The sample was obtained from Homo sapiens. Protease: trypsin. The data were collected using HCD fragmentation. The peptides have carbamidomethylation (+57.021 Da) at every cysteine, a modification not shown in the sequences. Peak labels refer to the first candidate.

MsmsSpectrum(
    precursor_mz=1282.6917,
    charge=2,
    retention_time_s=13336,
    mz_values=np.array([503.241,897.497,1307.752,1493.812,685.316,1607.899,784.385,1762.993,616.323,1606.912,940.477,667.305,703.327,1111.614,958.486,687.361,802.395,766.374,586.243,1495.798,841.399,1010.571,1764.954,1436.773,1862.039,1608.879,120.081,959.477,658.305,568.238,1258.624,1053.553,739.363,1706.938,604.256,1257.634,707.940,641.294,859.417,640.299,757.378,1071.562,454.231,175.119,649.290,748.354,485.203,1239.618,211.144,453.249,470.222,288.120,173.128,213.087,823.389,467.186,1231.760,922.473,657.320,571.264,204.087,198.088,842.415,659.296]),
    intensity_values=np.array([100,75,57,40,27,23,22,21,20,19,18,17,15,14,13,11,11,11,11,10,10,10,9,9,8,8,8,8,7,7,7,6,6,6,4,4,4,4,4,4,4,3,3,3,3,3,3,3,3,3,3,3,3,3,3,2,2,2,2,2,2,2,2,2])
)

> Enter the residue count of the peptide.
It contains 26 residues.

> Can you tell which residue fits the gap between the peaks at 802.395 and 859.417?
Gap of 57.022 observed, consistent with residue mass 57.021 for glycine (G).

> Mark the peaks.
[(503.241, "y4"), (897.497, "y8"), (1307.752, "y12"), (1493.812, "y14"), (685.316, "b8-H2O"), (784.385, "b9-H2O"), (1762.993, "y17"), (616.323, "y5"), (1606.912, "y15"), (940.477, "b11-H2O"), (703.327, "b8"), (958.486, "b11"), (687.361, "y6"), (802.395, "b9"), (586.243, "b7-H2O"), (841.399, "b10-H2O"), (1764.954, "b19"), (1053.553, "b12-H2O"), (604.256, "b7"), (1257.634, "b14"), (859.417, "b10"), (1071.562, "b12"), (175.119, "y1"), (485.203, "b6-H2O"), (1239.618, "b14-H2O"), (211.144, "int(LP)"), (288.120, "int(TGE)"), (198.088, "b3-H2O")]

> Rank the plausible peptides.
1. GGTTGETVVGVLGEPVTLPLALPACR, 0.99